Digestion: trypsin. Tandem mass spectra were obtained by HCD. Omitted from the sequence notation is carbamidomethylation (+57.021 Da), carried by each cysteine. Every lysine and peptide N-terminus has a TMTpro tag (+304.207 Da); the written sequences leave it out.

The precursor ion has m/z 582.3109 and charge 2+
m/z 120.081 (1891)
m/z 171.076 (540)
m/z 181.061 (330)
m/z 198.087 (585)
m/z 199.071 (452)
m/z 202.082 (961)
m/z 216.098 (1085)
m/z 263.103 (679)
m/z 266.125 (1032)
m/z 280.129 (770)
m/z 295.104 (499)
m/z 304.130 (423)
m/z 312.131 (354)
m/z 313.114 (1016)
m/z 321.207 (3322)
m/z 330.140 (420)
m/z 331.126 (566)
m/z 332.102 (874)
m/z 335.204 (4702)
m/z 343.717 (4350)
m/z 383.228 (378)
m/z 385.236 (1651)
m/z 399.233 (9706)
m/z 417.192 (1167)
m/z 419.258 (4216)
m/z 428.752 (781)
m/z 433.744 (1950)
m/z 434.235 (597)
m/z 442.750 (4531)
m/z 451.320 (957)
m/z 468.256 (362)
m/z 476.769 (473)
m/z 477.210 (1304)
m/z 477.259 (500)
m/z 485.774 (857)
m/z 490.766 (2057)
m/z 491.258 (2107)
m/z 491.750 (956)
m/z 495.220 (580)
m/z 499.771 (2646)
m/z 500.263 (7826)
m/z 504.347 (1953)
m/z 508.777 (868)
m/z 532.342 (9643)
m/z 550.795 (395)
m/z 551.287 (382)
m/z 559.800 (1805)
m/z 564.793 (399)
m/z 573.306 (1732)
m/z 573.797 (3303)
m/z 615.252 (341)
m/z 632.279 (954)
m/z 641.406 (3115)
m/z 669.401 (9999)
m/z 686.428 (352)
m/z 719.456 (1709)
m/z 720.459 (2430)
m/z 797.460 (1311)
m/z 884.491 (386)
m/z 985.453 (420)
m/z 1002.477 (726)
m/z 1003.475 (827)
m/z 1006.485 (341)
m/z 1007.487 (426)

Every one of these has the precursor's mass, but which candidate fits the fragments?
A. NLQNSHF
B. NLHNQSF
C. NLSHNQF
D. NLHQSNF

Answer D: NLHQSNF.

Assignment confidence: very strong
Assigned peaks:
y2: 280.129
y4: 495.220
y5: 632.279
b1: 419.258
b2: 532.342
b3: 669.401
b4: 797.460
b4++: 399.233
b5: 884.491
b5++: 442.750
b6++: 499.771
y2-NH3: 263.103
y4-H2O: 477.210
y5-NH3: 615.252
b5-H2O++: 433.744
b5-NH3++: 434.235
b6-H2O++: 490.766
b6-NH3++: 491.258
a2: 504.347
a3: 641.406
precursor-H2O++: 573.306
precursor-NH3++: 573.797
QS-H2O internal: 198.087
SN internal: 202.082
QS internal: 216.098
HQ internal: 266.125
QSN-H2O internal: 312.131
QSN internal: 330.140
imm F: 120.081